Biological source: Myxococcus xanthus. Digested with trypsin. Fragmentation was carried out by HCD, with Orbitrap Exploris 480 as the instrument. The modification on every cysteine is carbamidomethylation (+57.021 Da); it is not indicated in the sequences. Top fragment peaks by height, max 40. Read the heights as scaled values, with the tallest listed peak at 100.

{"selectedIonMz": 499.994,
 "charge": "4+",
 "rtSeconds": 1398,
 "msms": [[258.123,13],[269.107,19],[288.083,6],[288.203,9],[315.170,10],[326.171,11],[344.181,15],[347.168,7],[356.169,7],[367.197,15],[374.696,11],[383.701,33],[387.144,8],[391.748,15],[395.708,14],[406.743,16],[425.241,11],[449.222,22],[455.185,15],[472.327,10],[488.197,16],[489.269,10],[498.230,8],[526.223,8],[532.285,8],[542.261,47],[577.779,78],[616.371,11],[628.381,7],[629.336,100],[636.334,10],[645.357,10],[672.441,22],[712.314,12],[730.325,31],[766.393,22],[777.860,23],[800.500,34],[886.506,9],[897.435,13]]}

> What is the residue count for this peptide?
It contains 18 residues.

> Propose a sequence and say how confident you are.
1. IETVGDDIAWMHPGKDGR: 0.99

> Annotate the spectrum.
347.168,y3+
532.285,y5+
629.336,y6+
315.170,y6++
766.393,y7+
383.701,y7++
897.435,y8+
449.222,y8++
542.261,y9++
577.779,y10++
777.860,y14++
344.181,b3+
730.325,b7+
374.696,y7-H2O++
326.171,b3-H2O+
425.241,b4-H2O+
712.314,b7-H2O+
258.123,internal-AW
269.107,internal-MH
288.083,internal-GDD
455.185,internal-WMH
526.223,internal-AWMH